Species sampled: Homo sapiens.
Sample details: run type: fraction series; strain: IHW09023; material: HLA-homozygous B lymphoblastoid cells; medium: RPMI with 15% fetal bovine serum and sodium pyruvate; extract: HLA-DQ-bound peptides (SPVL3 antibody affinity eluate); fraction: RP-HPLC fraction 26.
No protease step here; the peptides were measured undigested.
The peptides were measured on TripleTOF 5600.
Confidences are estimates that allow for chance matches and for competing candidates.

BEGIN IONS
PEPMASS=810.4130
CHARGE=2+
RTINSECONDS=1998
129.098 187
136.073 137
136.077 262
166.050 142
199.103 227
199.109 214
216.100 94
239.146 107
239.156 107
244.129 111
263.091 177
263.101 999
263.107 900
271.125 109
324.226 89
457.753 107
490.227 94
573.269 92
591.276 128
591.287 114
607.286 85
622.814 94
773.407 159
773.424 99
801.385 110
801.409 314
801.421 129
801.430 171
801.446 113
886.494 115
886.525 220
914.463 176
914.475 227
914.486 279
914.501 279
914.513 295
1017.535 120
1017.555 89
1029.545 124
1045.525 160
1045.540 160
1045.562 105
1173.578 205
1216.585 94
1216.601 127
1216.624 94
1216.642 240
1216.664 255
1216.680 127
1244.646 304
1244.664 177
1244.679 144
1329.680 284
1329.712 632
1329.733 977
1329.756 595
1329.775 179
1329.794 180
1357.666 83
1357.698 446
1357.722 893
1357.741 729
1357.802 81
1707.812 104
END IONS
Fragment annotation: y1+ 166.05, y2+ 263.11, y9+ 1029.55, b4+ 490.23, b5+ 591.28, b7+ 801.41, b8+ 914.50, b8++ 457.75, b9+ 1045.54, b10+ 1173.58, b11+ 1244.65, b11++ 622.81, b12+ 1357.72, y2-CH4SO+ 199.11, b2-NH3+ 271.13, b5-H2O+ 573.27, a7+ 773.42, a8+ 886.49, a9+ 1017.54, a11+ 1216.64, a12+ 1329.73, int PLL 324.23
Leading candidate: MRMATPLLMQALPM(+15.99), probability 99%
Calculated mass: 1618.8067 Da; Bond coverage: 9 of 13; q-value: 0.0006; Source protein: HLA class II histocompatibility antigen gamma chain (CD74, P04233); Position in protein: 107-120; Taxon: Homo sapiens; Observed mass: 1618.811 Da; Stretches of unproven order: M1-A4, P6-L7